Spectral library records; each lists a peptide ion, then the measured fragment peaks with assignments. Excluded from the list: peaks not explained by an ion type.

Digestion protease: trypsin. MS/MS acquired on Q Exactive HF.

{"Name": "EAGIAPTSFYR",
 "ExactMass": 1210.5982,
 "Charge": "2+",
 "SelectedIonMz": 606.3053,
 "mz": [102.055,120.081,136.075,158.092,173.091,175.119,183.075,201.087,240.096,242.149,258.106,353.181,385.695,572.280,673.323,770.380,841.416,954.498,1011.522],
 "y": [7,18,14,7,17,28,21,16,5,8,29,10,18,6,14,100,78,5,21],
 "label": ["a(1)","imm F","imm Y","y(1)-17","a(2)","y(1)","b(2)-18","b(2)","b(3)-18","internal AGI","b(3)","b(4)-18","y(6)(2+)","y(4)","y(5)","y(6)","y(7)","y(8)","y(9)"]}
ID confidence: 99%

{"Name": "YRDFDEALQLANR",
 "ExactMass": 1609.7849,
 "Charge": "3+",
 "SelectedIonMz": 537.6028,
 "mz": [101.071,120.080,136.075,175.118,360.197,473.283,584.314,601.341,697.292,714.421,826.331,869.375,897.367,1010.443],
 "y": [20,65,42,58,71,100,55,94,60,22,73,34,90,26],
 "label": ["imm Q","imm F","imm Y","y(1)","y(3)","y(4)","y(5)-17","y(5)","b(5)","y(6)","b(6)","a(7)","b(7)","b(8)"]}
ID confidence: 99%